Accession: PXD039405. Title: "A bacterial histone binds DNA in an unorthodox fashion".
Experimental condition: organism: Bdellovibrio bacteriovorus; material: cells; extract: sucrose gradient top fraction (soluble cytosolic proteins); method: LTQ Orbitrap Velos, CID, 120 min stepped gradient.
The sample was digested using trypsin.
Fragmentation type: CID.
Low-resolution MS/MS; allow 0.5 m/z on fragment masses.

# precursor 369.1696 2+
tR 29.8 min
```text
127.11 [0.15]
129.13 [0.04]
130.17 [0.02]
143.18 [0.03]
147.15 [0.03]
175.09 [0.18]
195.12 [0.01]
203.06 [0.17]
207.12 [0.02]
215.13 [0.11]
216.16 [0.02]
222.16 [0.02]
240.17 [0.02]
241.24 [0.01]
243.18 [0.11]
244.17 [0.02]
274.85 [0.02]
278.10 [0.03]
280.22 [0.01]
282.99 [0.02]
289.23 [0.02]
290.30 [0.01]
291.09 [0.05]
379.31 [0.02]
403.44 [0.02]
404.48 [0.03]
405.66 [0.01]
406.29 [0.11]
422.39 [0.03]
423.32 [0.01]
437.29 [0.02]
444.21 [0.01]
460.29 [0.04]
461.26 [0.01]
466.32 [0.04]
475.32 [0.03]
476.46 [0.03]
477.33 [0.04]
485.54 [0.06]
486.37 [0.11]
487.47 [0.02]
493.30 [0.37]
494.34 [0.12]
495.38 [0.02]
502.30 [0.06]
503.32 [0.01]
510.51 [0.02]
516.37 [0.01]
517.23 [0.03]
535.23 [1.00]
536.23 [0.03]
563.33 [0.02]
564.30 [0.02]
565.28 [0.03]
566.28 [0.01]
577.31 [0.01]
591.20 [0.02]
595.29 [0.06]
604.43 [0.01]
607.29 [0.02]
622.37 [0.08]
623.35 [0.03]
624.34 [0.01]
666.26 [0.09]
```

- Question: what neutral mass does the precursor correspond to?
  Computed: 736.325 Da. Method: (m/z − 1.00728) × 2.

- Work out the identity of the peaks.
  129.13: y1-H2O, 147.15: y1, 175.09: a2, 203.06: b2, 278.10: y2, 406.29: y4, 460.29: b5, 461.26: b5 13C, 517.23: y5-H2O, 535.23: y5, 536.23: y5 13C, 666.26: y6

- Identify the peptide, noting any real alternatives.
  #1 AMEAGMK (confidence 0.98)

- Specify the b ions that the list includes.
  b2 and b5.

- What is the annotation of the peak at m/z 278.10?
  The ion y2 accounts for m/z 278.10: the last 2 residues (MK), charge 1+.

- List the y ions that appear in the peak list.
  y1, y2, y4, y5 and y6.

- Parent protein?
  Small ribosomal subunit protein uS11 (rpsK, Q6MJ34, Bdellovibrio bacteriovorus), residues 75 to 81.